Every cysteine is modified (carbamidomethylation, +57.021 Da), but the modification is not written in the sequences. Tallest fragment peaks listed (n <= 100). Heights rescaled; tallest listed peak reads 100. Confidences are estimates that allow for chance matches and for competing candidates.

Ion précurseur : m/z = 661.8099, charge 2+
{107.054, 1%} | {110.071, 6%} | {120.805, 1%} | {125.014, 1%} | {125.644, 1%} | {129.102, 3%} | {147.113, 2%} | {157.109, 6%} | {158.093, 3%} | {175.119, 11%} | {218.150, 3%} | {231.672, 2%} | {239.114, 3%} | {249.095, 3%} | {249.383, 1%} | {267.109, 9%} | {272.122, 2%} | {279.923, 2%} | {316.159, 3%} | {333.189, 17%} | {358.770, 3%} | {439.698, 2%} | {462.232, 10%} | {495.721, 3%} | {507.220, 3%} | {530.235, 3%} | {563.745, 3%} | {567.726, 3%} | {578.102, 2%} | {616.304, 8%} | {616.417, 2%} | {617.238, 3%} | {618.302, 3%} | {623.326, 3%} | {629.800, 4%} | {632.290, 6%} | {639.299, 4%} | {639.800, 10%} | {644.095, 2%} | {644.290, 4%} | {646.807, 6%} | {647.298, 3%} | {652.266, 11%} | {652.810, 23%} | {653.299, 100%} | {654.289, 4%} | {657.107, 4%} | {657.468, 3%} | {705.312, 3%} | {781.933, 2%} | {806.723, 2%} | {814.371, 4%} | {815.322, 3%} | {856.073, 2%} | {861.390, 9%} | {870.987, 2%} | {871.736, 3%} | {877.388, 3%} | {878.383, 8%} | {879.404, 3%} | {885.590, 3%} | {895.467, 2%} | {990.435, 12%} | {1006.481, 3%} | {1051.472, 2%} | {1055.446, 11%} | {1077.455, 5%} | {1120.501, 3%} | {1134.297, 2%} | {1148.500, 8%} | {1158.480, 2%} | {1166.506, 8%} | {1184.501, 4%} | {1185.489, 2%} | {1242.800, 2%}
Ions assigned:
y1 +R	175.12
y3 +SA	333.19
y4 +E	462.23
y7 +GGE	705.31
y10 +SLT	1006.48
y11 +C	1166.51
b5	618.30
b8 +GGE	861.39
b9 +E	990.44
b9 2+	495.72
b10 +S	1077.46
b11 +A	1148.50
y1-H2O	157.11
y1-NH3	158.09
y3-NH3	316.16
b10-H2O 2+	530.24
a11	1120.50
precursor-H2O 2+	652.81
precursor-NH3 2+	653.30
Rank 1: RCSLTGGEESAR 99%
Calculated monoisotopic mass: 1321.6045 Da | Precursor mass error: +0.6 ppm | Intensity explained: 54% | Neutral mass: 1321.605 Da

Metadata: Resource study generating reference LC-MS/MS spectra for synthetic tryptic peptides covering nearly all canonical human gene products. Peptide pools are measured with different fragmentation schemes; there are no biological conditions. Experimental condition: run type: standard. The method of fragmentation was HCD. Source: synthetic peptides.